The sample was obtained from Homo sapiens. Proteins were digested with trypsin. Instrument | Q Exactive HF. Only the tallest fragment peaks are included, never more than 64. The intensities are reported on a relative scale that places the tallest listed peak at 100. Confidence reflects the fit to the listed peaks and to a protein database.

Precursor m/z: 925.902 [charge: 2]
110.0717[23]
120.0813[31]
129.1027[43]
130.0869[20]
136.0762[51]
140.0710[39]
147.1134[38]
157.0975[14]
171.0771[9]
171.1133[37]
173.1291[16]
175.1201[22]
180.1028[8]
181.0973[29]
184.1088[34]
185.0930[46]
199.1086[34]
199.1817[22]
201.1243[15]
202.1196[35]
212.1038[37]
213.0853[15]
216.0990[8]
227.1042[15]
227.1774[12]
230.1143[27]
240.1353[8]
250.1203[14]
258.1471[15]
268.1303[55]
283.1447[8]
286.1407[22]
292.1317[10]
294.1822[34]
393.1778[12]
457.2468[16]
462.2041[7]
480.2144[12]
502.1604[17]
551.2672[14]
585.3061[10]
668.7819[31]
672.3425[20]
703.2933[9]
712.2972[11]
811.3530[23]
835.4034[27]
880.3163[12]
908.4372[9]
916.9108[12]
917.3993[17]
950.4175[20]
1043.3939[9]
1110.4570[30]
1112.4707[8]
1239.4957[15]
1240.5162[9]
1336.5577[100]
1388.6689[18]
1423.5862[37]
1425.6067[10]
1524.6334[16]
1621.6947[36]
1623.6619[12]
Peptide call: QTPTSPEC[Carbamidomethyl]DYSQYFK, probability 99%
PTMs: carbamidomethylation on C8
Chemical formula: C81H115N19O29S
Calculated monoisotopic mass: 1849.7829 Da
Explained intensity: 73%
Source protein: Keratin, type I cytoskeletal 15 (KRT15, P19012)
Position in protein: 144-158
Organism: Homo sapiens
Stretches of unproven order: Q1-T2
Explained peaks:
  147.1134 y1
  294.1822 y2
  457.2468 y3
  585.3061 y4
  672.3425 y5
  835.4034 y6
  950.4175 y7
  1110.4570 y8
  1239.4957 y9
  1336.5577 y10
  668.7819 y10++
  1423.5862 y11
  712.2972 y11++
  1524.6334 y12
  1621.6947 y13
  811.3530 y13++
  230.1143 b2
  129.1027 y1-H2O
  130.0869 y1-NH3
  703.2933 y11-H2O++
  212.1038 b2-H2O
  213.0853 b2-NH3
  202.1196 a2
  917.3993 parent-NH3++
  157.0975 internal-SP-CO
  171.1133 internal-TP-CO
  181.0973 internal-TP-H2O
  185.0930 internal-SP
  199.1086 internal-TP
  216.0990 internal-SQ
  227.1042 internal-PE
  268.1303 internal-PTS-H2O
  286.1407 internal-PTS
  292.1317 internal-QY
  502.1604 internal-PEC[Carbamidomethyl]D
  120.0813 immonium F
  136.0762 immonium Y